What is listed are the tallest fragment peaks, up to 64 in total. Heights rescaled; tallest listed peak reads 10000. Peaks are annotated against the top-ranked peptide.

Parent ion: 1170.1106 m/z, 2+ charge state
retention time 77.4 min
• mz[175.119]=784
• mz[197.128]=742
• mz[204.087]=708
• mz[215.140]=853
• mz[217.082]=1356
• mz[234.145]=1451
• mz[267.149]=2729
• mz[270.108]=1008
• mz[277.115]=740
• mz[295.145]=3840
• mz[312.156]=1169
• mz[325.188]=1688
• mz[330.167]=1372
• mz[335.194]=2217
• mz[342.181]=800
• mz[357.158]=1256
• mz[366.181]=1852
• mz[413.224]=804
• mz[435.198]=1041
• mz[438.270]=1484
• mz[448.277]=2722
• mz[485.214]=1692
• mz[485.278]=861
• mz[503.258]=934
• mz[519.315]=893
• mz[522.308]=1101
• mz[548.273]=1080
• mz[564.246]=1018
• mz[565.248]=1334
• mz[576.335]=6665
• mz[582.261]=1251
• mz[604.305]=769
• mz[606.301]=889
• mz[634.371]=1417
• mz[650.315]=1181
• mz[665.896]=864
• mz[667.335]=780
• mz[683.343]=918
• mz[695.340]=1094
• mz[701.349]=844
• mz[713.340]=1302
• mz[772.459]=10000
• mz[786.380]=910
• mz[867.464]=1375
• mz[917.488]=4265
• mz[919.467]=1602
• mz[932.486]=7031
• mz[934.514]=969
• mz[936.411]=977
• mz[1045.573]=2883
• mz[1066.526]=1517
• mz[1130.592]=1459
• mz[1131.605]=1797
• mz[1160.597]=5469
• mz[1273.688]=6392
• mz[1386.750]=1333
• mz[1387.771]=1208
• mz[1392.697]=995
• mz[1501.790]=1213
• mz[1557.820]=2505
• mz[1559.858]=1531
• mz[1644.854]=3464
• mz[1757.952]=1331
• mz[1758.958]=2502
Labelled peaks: 234.15 (y2+ +SK), 335.19 (y3+ +T), 448.28 (y4+ +L), 519.32 (y5+ +A), 576.34 (y6+ +G), 772.46 (y8+ +PV), 932.49 (y9+ +C[+57.0215]), 1045.57 (y10+ +I), 1160.60 (y11+ +D), 1273.69 (y12+ +I), 1557.82 (y15+ +GNI), 1644.85 (y16+ +S), 1757.95 (y17+ +L), 295.15 (b2+ +FF), 366.18 (b3+ +A), 582.26 (b5+ +SE), 695.34 (b6+ +L), 1066.53 (b10+), 435.20 (b4-H2O+), 564.25 (b5-H2O+), 936.41 (b9-NH3+), 267.15 (a2+), 197.13 (PV internal), 215.14 (LT internal), 217.08 (SE internal), 312.16 (SEL-H2O internal), 325.19 (PVGA internal), 330.17 (SEL internal), 357.16 (C[+57.0215]PV internal), 438.27 (PVGAL internal), 1758.96 (y17+ isotope)
Candidates, best first:
- FFASELSGNIIDIC[+57.0215]PVGALTSK | strong
Elemental formula: C105H167N25O33S
Matched intensity: 67%
Cleavages seen: 15 of 21
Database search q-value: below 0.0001
Measured neutral mass: 2338.207 Da

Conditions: Protease for the digest: trypsin. Fragmentation | HCD.